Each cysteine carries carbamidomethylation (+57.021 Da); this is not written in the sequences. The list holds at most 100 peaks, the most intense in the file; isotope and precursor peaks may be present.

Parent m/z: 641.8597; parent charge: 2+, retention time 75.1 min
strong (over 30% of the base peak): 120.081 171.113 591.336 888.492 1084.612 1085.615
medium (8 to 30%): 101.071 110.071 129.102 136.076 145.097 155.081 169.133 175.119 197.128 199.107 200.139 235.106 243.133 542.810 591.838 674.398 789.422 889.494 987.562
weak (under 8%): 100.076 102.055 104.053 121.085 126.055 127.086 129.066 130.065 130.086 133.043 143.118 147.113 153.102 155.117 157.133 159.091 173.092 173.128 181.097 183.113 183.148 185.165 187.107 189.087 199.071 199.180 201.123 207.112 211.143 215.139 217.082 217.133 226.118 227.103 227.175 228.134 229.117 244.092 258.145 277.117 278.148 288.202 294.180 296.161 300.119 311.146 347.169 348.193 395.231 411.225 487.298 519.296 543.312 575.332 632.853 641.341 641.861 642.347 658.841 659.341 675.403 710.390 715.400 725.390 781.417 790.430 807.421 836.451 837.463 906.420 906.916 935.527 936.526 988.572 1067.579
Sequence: TPPVVN(+0.98)VTWLR
Estimated confidence: 0.99
Monoisotopic mass: 1281.7081 Da
Mass error: -2.6 ppm
Bond coverage: 9 of 10
Organism: Homo sapiens
Residues the ladder does not order: T8-W9
Explained peaks:
175.12	y1
288.20	y2
575.33	y4
674.40	y5
789.42	y6
888.49	y7
987.56	y8
1084.61	y9
542.81	y9++
591.34	y10++
199.11	b2
296.16	b3
395.23	b4
1067.58	y9-NH3
181.10	b2-H2O
278.15	b3-H2O
171.11	a2
632.85	precursor-H2O++
641.86	precursor++
169.13	internal PV-CO
173.13	internal VT-CO
183.11	internal VT-H2O
197.13	internal PV
201.12	internal VT
294.18	internal PPV
411.23	internal PVVN(+0.98)
159.09	immonium W
543.31	y9++ isotope
591.84	y10++ isotope
675.40	y5 isotope
790.43	y6 isotope
889.49	y7 isotope
988.57	y8 isotope
1085.62	y9 isotope

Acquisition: The sample was prepared from Homo sapiens. Fragmentation was carried out by HCD.